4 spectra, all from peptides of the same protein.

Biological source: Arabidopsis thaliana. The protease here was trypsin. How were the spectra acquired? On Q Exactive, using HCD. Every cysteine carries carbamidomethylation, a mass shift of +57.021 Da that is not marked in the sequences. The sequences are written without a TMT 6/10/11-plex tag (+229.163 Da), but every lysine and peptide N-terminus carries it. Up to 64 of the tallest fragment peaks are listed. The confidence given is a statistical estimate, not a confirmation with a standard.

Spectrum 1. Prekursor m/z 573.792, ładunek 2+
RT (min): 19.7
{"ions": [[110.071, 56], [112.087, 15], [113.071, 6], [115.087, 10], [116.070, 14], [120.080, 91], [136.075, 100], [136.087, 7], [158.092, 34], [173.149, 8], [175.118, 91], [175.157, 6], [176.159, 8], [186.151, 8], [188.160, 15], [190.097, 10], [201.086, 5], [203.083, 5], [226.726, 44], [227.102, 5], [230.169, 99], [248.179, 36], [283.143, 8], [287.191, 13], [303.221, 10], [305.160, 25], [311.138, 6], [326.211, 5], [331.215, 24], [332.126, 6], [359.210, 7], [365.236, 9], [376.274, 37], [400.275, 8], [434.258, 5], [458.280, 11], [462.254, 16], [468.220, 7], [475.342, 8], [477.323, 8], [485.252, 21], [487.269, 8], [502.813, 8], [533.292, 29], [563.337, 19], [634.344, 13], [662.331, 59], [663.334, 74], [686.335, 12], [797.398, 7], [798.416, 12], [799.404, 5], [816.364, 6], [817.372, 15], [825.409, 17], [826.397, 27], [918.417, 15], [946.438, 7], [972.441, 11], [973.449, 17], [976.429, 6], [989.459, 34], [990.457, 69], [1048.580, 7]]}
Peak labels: R-NH3 immonium = 112.087 | F immonium = 120.080 | Y immonium = 136.075 | y1-NH3 = 158.092 | y1 = 175.118 | tag ion = 230.169 | a1 = 303.221 | y2-NH3 = 305.160 | b1 = 331.215 | internal MAE = 332.126 | a2 = 434.258 | b2 = 462.254 | y3-NH3 = 468.220 | y3 = 485.252 | b3 = 533.292 | a4 = 634.344 | b4 = 662.331 | y6 = 816.364
Peptide call: TMAEYFR 0.99

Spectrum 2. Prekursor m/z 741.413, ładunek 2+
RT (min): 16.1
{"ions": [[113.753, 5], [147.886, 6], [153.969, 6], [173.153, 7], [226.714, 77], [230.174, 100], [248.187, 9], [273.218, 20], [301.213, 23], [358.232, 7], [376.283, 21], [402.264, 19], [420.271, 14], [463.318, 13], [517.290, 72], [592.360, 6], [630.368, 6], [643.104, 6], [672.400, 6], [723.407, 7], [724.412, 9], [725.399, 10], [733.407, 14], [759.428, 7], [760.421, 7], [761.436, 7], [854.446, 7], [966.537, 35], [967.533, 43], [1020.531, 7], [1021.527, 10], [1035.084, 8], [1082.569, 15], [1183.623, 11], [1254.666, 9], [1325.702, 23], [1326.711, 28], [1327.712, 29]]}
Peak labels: tag ion = 230.174 | a1 = 273.218 | b1 = 301.213 | y1 = 376.283 | b2 = 402.264 | y2 = 463.318 | b3 = 517.290 | y3 = 592.360 | b4 = 630.368 | y4 = 723.407 | b5 = 759.428
Peptide call: ATN(deam)LEMESK 0.99

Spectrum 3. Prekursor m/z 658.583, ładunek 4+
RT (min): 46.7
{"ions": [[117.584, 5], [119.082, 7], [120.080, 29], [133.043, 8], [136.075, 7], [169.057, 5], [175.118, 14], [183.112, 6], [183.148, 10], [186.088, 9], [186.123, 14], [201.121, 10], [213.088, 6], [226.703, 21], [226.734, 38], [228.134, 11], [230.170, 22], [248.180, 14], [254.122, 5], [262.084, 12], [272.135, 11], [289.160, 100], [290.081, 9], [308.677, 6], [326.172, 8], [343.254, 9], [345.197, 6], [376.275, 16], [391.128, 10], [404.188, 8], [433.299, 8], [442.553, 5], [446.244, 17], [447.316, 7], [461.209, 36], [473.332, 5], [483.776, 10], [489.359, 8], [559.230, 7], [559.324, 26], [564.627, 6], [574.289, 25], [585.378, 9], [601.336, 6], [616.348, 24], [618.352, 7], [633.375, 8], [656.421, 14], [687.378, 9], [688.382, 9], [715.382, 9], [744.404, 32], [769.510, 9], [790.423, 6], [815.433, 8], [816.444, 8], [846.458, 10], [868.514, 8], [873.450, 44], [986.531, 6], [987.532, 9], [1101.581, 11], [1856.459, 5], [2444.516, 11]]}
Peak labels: C(cam) immonium = 133.043 | y1 = 175.118 | internal VT-H2O = 183.112 | internal GQ = 186.088 | internal VT = 201.121 | internal IN = 228.134 | tag ion = 230.170 | internal TC = 262.084 | y2-NH3 = 272.135 | y2 = 289.160 | internal CE = 290.081 | b1 = 345.197 | internal TCE = 391.128 | y3 = 404.188 | b2 = 446.244 | y4 = 461.209 | b3 = 559.324 | y5 = 574.289 | b4 = 616.348 | y6 = 687.378 | b5 = 744.404 | y7 = 815.433 | y7 isotope = 816.444 | b6 = 873.450 | b7 = 986.531
Peptide call: DTLGQEINVTCEVQQLLGN(deam)NR 0.99

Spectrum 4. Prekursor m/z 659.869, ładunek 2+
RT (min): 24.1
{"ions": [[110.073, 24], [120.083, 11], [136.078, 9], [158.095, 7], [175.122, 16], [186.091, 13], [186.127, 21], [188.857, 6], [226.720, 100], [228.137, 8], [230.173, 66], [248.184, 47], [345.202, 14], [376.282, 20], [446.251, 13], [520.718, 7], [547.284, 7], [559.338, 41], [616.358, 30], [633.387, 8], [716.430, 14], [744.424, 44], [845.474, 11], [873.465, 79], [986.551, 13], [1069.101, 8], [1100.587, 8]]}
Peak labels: tag ion = 230.173 | b1 = 345.202 | b2 = 446.251 | b3 = 559.338 | b4 = 616.358 | a5 = 716.430 | b5 = 744.424 | a6 = 845.474 | b6 = 873.465 | b7 = 986.551 | b8 = 1100.587
Peptide call: DTLGQEINVT 0.99

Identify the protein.
ATP synthase subunit beta, chloroplastic (atpB, P19366).

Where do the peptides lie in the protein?
DTLGQEINVT (53-62), DTLGQEINVTCEVQQLLGNNR (53-73), TMAEYFR (255-261), ATNLEMESK (487-495).

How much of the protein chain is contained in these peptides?
7% of the protein: 37 of 498 residues.